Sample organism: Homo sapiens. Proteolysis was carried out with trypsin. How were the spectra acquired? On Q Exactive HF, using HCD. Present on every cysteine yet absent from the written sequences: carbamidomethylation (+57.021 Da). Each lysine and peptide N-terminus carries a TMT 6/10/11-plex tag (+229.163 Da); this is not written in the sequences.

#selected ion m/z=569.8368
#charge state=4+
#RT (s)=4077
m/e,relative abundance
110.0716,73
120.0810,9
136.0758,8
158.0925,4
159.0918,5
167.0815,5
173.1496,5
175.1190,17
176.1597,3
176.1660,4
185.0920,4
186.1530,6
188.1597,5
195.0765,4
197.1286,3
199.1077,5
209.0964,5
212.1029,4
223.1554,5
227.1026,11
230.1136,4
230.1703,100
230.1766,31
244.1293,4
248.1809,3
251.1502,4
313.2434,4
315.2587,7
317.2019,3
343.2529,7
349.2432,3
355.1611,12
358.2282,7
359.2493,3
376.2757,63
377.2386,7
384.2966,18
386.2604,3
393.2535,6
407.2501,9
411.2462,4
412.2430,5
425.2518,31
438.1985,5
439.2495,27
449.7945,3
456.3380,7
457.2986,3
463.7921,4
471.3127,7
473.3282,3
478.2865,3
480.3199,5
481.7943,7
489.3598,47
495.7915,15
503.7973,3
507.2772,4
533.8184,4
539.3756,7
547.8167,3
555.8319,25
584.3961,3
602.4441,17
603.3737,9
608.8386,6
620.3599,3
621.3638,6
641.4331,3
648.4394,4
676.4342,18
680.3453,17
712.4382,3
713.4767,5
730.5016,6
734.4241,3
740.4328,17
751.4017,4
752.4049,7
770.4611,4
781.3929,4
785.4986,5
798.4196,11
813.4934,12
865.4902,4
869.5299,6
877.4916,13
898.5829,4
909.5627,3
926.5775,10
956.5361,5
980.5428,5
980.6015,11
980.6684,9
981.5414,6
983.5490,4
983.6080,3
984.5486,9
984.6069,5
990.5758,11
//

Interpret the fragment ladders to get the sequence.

Precursor (4+) at m/z 569.8368: neutral mass 2275.318 Da.

y ladder (C-terminus first), start = water + proton (19.018):
y1 376.2757: +357.2579 = K(+229.16)
y2 489.3598: +113.0841 = L/I
y3 602.4441: +113.0843 = L/I
y4 730.5016: +128.0575 = Q
Between the last y ion and the whole peptide (MH+): 1545.82 = a gap that this step does not resolve

b ladder as read from the N-terminus, with a proton (1.007) as the base:
b1 343.2529: +342.2456 = L/I with the terminal +229.16
b2 456.3380: +113.0851 = L/I
b3 603.3737: +147.0357 = M(+15.99)
b4 740.4328: +137.0591 = H
b5 877.4916: +137.0588 = H
b6 990.5758: +113.0842 = L/I

From b 990.5758, y 730.5016 and the neutral mass: 556.26 = a gap that this step does not resolve

From these steps alone: LLM[+15.9949]HHL(556.26 Da)QLLK. I and L are not distinguished.

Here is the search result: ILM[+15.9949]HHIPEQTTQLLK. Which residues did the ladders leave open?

556.26 Da is PEQTT, whose residues add up to 556.249.
Total: 2275.313 Da calculated, 2275.318 Da from the precursor.

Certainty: 0.99
Identified fragments: 376.2757: y1, 489.3598: y2, 602.4441: y3, 730.5016: y4, 343.2529: b1, 456.3380: b2, 603.3737: b3, 740.4328: b4, 877.4916: b5, 439.2495: b5(2+), 990.5758: b6, 495.7915: b6(2+), 608.8386: b8(2+), 359.2493: y1-NH3, 713.4767: y4-NH3, 539.3756: b3-CH4SO, 676.4342: b4-CH4SO, 813.4934: b5-CH4SO, 926.5775: b6-CH4SO, 315.2587: a1, 712.4382: a4, 355.1611: PEQ internal, 110.0716: immonium H, 230.1703: intact tag